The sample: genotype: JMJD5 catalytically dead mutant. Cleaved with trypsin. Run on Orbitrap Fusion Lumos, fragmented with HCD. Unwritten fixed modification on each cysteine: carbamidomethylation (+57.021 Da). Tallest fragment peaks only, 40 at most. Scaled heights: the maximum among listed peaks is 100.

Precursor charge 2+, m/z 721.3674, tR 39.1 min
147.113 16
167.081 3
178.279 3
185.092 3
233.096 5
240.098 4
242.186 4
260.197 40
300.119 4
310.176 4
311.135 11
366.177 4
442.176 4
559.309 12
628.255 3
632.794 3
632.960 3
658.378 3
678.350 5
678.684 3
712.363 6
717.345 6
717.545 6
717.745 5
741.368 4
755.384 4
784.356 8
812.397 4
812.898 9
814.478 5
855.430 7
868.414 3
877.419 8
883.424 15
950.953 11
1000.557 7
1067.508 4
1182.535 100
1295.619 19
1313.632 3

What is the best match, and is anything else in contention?
[Gln->pyro-Glu]-QQAMWRVPSDLK (99%)

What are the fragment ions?
b10+ (1182.535) | y2+ (260.197) | b11+ (1295.619) | y1+ (147.113) | b7+ (883.424) | y5+ (559.309) | b3+ (311.135) | b6+ (784.356) | y8+ (1000.557) | a7+ (855.430) | precursor-H2O++ (712.363) | y7+ (814.478) | b9+ (1067.508) | y2-H2O+ (242.186) | b2+ (240.098) | b4+ (442.176) | int PSD (300.119) | b5+ (628.255) | int PS (185.092) | y6+ (658.378) | int PS-H2O (167.081)

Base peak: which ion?
m/z 1182.535 is labelled b10+, which refers to the first 10 residues (QQAMWRVPSD), charge 1+.

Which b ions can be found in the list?
b2, b3, b4, b5, b6, b7, b9, b10 and b11.

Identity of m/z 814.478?
m/z 814.478 is identified as y7+, representing the last 7 residues (RVPSDLK), charge 1+.

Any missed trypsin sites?
1, on the C-terminal side of R6.